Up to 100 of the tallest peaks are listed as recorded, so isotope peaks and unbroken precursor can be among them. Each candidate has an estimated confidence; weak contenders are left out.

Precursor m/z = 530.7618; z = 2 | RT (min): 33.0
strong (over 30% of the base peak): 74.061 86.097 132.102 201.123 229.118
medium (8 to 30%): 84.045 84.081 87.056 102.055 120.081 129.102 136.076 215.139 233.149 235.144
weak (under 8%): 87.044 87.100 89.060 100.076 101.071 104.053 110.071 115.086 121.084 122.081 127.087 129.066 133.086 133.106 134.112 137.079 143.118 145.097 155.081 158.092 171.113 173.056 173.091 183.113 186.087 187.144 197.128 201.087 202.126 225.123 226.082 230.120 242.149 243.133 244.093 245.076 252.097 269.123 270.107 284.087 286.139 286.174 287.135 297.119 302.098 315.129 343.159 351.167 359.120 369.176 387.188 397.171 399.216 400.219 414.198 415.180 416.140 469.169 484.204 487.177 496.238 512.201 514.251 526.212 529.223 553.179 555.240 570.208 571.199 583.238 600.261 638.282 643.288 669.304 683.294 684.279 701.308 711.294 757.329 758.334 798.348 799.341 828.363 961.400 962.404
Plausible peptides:
1. VEIGDENATL, 99%
Modified residues: none
Error: +0.6 ppm
Cleavages seen: 7 of 9
Stretches of unproven order: V1-E2, I3-G4
Fragment matches: 132.102 y1 | 233.149 y2 | 229.118 b2 | 399.216 b4 | 514.251 b5 | 643.288 b6 | 757.329 b7 | 828.363 b8 | 215.139 y2-H2O | 286.174 y3-H2O | 400.219 y4-H2O | 701.308 y7-H2O | 496.238 b5-H2O | 201.123 a2 | 143.118 int. IG-CO | 145.097 int. AT-CO | 155.081 int. AT-H2O | 158.092 int. NA-CO | 171.113 int. IG | 173.056 int. GD | 173.091 int. AT | 186.087 int. NA | 225.123 int. EI-H2O | 226.082 int. EN-H2O | 243.133 int. EI | 244.093 int. EN | 245.076 int. DE | 269.123 int. NAT-H2O | 284.087 int. GDE-H2O | 286.139 int. IGD | 287.135 int. NAT | 297.119 int. ENA-H2O | 302.098 int. GDE | 315.129 int. ENA | 359.120 int. DEN | 415.180 int. EIGD | 416.140 int. GDEN | 74.061 imm T | 84.045 imm E-H2O | 86.097 imm L/I | 87.056 imm N | 102.055 imm E | 87.100 imm L/I 13C | 133.106 y1 13C | 202.126 a2 13C | 230.120 b2 13C | 758.334 b7 13C

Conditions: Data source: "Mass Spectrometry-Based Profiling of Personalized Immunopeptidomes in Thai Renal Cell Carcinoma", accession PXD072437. Organism: Homo sapiens. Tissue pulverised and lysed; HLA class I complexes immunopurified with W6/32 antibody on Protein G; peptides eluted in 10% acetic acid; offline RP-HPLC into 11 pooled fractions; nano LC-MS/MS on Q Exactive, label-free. Sample details: material: kidney tumour tissue; clinical group: renal cell carcinoma; extract: HLA class I immunopeptides (W6/32 immunoprecipitation); fraction: 2. The analysis was done without digesting the sample with a protease. For these measurements the instrument was Q Exactive HF.